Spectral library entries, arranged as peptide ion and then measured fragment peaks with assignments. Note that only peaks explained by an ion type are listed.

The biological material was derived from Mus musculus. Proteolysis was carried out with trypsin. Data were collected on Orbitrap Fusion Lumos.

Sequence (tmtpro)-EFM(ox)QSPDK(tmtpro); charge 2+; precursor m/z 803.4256
1172.590; 5 y7
1108.594; 20 y7-CH4SO
1091.534; 29 b7-CH4SO
961.525; 14 y6-CH4SO
943.452; 13 b5
879.454; 46 b5-CH4SO
861.459; 20 y5-NH3
856.421; 12 b4
828.427; 5 a4
792.422; 33 b4-CH4SO
750.433; 44 y4
732.424; 5 y4-H2O
728.359; 6 b3
664.362; 22 b3-CH4SO
663.401; 100 y3
581.326; 34 b2
566.348; 5 y2
553.331; 49 a2
451.320; 78 y1
434.257; 86 b1
305.215; 38 intact tag
Match probability: 99%

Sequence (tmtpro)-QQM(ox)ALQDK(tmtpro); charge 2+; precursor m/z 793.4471
1135.574; 14 b7
1071.577; 45 b7-CH4SO
1025.566; 7 y6
1020.548; 9 b6
961.559; 28 y6-CH4SO
956.546; 34 b6-CH4SO
892.484; 25 b5
878.525; 37 y5
828.490; 36 b5-CH4SO
807.487; 38 y4
779.401; 15 b4
751.411; 8 a4
715.405; 36 b4-CH4SO
708.368; 9 b3
694.405; 51 y3
677.377; 10 y3-NH3
644.367; 29 b3-CH4SO
566.346; 46 y2
561.330; 46 b2
533.336; 31 a2
451.319; 100 y1
433.272; 86 b1
405.278; 34 a1
305.214; 65 intact tag
Match probability: 99%

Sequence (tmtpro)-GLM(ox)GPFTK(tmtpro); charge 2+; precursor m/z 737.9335
1049.629; 17 y7-CH4SO
1024.552; 11 b7
1000.545; 12 y6
960.546; 23 b7-CH4SO
936.545; 55 y6-CH4SO
923.497; 12 b6
895.501; 8 a6
859.498; 25 b6-CH4SO
853.509; 100 y5
796.489; 62 y4
699.436; 8 y3
679.378; 18 b4
622.354; 33 b3
615.378; 32 b4-CH4SO
558.357; 45 b3-CH4SO
552.367; 51 y2
535.341; 10 y2-NH3
475.320; 74 b2
451.320; 78 y1
447.325; 67 a2
362.236; 64 b1
334.241; 5 a1
305.214; 36 intact tag
Match probability: 99%

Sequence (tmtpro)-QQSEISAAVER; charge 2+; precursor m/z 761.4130
1218.659; 12 b9
1119.590; 18 b8
1089.547; 41 y10
1072.525; 14 y10-NH3
1048.556; 21 b7
977.518; 20 b6
961.486; 29 y9
959.505; 11 b6-H2O
890.486; 20 b5
874.459; 15 y8
777.403; 52 b4
745.415; 35 y7
632.334; 21 y6
561.329; 27 b2
433.271; 51 b1
405.276; 20 a1
386.205; 10 y3-NH3
305.213; 45 intact tag
304.160; 11 y2
287.134; 16 y2-NH3
175.118; 100 y1
158.092; 15 y1-NH3
112.087; 10 immonium R-NH3
Match probability: 99%

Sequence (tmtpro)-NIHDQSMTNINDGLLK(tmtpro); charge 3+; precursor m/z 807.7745
1727.791; 5 b13-NH3
1687.791; 5 b12
1458.729; 11 b10
1345.644; 49 b9
1327.634; 24 b9-H2O
1317.645; 7 a9
1231.601; 17 b8
1213.591; 62 b8-H2O
1203.605; 5 a8
1190.699; 4 y8
1130.555; 18 b7
1112.543; 28 b7-H2O
1102.559; 12 a7
1076.657; 7 y7
999.515; 84 b6
981.504; 75 b6-H2O
971.521; 18 a6
963.574; 39 y6
945.561; 5 y6-H2O
912.482; 79 b5
884.489; 13 a5
849.532; 26 y5
784.425; 98 b4
778.379; 5 b11-NH3++
734.506; 48 y4
677.485; 14 y3
669.398; 50 b3
641.403; 12 a3
564.403; 82 y2
532.340; 54 b2
504.345; 16 a2
451.319; 100 y1
419.256; 38 b1
305.214; 18 intact tag
287.098; 6 NDG internal
253.093; 5 HD internal
244.093; 5 DQ internal
230.077; 8 ND internal
216.097; 9 QS internal
110.071; 18 immonium H
Match probability: 99%